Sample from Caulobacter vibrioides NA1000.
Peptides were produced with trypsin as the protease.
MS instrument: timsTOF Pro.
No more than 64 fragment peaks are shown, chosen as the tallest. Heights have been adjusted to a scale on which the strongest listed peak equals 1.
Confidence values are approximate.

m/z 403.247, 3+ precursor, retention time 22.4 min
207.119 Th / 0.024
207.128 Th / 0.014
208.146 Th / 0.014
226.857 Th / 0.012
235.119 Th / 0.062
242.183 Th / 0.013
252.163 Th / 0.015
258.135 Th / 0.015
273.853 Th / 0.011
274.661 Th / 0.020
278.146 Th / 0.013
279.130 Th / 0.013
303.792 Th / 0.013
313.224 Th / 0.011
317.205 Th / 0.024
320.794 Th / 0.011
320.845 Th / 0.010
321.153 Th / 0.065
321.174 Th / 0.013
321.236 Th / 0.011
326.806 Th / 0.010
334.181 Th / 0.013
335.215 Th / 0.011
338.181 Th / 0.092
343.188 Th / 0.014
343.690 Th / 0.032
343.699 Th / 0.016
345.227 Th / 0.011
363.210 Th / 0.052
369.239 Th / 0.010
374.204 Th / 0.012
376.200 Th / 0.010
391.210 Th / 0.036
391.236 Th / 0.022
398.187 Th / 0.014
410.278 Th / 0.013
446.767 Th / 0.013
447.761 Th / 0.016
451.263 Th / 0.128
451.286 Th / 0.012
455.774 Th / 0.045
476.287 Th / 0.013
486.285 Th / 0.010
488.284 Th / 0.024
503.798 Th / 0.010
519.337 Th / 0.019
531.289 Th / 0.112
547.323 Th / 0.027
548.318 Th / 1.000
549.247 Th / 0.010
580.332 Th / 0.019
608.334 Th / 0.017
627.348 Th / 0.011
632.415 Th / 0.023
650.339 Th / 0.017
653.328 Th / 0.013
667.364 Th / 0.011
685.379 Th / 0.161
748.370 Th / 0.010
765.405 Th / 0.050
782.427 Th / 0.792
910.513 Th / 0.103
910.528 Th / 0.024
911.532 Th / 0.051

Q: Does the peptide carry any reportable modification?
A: None to report.

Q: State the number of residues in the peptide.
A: Number of residues: 10.

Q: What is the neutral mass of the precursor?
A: It is 1206.719 Da, since (m/z − 1.00728) × 3 gives that value.

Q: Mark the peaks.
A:
338.181 → y2 +YR
451.263 → y3 +I
548.318 → y4 +P
274.661 → y4++
685.379 → y5 +H
343.188 → y5++
782.427 → y6 +P
910.528 → y7 +K
455.774 → y7++
321.153 → y2-NH3
531.289 → y4-NH3
765.405 → y6-NH3
503.798 → y8-NH3++
235.119 → internal PH
242.183 → internal IK
313.224 → internal AIK
363.210 → internal KPH
374.204 → internal PIY

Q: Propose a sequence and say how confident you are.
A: LAIKPHPIYR (prob. 99%)

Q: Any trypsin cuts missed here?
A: No missed cleavages.

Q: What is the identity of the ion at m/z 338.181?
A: m/z 338.181 is y2: the last 2 residues (YR), charge 1+.

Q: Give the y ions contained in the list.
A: y2, y3, y4, y5, y6 and y7.

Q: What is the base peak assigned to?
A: Ion: y4. m/z: 548.318. Corresponds to the last 4 residues (PIYR), charge 1+.